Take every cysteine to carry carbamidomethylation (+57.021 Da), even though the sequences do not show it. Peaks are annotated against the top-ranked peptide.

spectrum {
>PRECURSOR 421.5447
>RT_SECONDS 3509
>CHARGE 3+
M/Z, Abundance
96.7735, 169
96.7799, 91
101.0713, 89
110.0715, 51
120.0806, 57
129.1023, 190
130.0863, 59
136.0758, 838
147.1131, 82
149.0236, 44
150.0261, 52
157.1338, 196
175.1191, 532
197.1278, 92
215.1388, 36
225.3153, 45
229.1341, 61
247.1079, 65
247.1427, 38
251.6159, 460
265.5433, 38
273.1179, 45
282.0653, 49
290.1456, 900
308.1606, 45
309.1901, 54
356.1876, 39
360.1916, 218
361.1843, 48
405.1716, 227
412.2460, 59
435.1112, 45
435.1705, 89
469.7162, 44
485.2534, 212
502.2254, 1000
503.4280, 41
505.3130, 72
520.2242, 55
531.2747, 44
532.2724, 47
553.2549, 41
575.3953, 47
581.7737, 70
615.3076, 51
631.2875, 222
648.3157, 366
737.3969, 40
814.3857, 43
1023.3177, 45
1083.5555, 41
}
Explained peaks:
- y1 +R, 175.1191
- y2 +D, 290.1456
- y3 +D, 405.1716
- y4 +P, 502.2254
- y4++, 251.6159
- y5 +L, 615.3076
- y5++, 308.1606
- b4, 485.2534
- b5 +Y, 648.3157
- y2-NH3, 273.1179
- b5-NH3, 631.2875
- int PV, 197.1278
- int PVY, 360.1916
- int CPVY, 520.2242
- imm Y, 136.0758
Call: KCPVYLPDDR
Probability: 0.99
Modifications: only the fixed ones; Molecular formula: C55H87N15O17S; Monoisotopic mass: 1261.6125 Da; Precursor mass error: -0.2 ppm; Explained intensity: 69%; Protein: Protein TraP (traP, P41068); Residues: 175-184; Protein's organism: Escherichia coli; Observed mass: 1261.612 Da; Residues the ladder does not order: K1-V4

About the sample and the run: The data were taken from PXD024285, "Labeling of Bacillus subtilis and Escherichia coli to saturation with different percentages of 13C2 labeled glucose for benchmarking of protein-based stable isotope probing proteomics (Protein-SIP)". The study's record names Escherichia coli and Bacillus subtilis subsp. subtilis 6051-HGW. Protease: trypsin. Instrument: Q Exactive Plus; fragmentation: HCD.